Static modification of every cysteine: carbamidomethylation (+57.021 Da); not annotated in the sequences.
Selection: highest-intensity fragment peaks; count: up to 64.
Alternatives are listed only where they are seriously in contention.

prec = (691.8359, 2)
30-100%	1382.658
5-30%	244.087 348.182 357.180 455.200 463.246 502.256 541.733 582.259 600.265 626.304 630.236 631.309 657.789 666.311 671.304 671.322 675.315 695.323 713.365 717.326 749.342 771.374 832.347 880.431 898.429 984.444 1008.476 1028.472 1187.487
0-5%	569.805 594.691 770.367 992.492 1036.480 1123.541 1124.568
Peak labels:
1382.658 precursor
582.259 y5-H2O
671.304 y6
244.087 b2
898.429 y8
695.323 b6-NH3
357.180 b3
1008.476 y9-H2O
348.182 y3
880.431 y8-H2O
600.265 y5
770.367 y7
Match: DQLQQVAHDSNK, probability 99%
Modifications: none | Chemical formula: C56H91N19O22 | Intensity explained: 51% | Bonds covered: 7 of 11 | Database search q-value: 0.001 | Protein: Si:dkey-256h2.1 (LOC116036043, A0A8C9Y2A4) | Measured neutral mass: 1381.657 Da | Order taken from the database: D1-Q2, H8-D9, S10-K12

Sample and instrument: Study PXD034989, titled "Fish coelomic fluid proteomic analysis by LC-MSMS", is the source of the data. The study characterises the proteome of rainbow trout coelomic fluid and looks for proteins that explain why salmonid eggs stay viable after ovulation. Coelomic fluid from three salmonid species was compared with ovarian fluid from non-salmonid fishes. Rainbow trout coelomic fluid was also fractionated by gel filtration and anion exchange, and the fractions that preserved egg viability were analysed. Whole fluids stacked on NuPAGE gel and in-gel trypsin digested; HPLC fractions digested in solution. nanoLC on Aurora C18 column with 120 min (fluids) or 40 min (fractions) gradient, timsTOF Pro PASEF DDA. Protease used: trypsin. Spectrometer: timsTOF Pro.